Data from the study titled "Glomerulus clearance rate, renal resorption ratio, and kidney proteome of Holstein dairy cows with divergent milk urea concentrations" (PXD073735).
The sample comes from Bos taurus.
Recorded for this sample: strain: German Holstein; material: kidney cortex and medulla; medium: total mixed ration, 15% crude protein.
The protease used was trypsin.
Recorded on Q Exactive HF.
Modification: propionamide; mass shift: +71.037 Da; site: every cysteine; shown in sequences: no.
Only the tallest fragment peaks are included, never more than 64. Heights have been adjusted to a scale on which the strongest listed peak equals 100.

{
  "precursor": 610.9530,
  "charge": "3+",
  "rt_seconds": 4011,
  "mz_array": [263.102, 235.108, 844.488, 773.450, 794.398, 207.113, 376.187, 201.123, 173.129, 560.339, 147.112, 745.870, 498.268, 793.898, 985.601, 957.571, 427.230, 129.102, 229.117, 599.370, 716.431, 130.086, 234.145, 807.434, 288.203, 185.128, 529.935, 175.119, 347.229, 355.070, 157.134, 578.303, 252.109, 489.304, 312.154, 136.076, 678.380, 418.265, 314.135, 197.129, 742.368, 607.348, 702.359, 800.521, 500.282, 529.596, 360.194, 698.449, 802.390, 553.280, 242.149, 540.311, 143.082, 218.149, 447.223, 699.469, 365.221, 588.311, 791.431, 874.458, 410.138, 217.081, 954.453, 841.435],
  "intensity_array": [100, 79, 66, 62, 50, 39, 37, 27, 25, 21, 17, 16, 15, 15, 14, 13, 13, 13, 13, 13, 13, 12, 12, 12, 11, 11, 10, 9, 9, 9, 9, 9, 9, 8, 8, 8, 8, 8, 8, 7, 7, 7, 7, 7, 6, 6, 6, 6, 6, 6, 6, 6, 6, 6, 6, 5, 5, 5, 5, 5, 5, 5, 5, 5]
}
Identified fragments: a2+ (201.123), y1+ (147.112), y1-H2O+ (129.102), b2+ (229.117), y1-NH3+ (130.086), y7+ (807.434), y6+ (678.380), y5+ (607.348), y2+ (218.149), y3+ (365.221), y8+ (954.453)
Match: VEPTDTSFM(+15.99)EAIEFAK - highly likely, 90%
PTMs: oxidation on M9
Elemental formula: C81H123N17O29S
Theoretical neutral mass: 1829.8393 Da
Error: -1.2 ppm
Source protein: Hydroxyacid-oxoacid transhydrogenase, mitochondrial (ADHFE1, A6QP15)
Protein's organism: Bos taurus
Looks chimeric with: DFLAGGVAAAISK, 2+, precursor 610.34. Ions: y2+ (234.145), b2+ (263.102), y3+ (347.229), b3+ (376.187), y4+ (418.265), b4+ (447.223), y5+ (489.304), y6+ (560.339), y8+ (716.431), y9+ (773.450), y10+ (844.488), y11+ (957.571)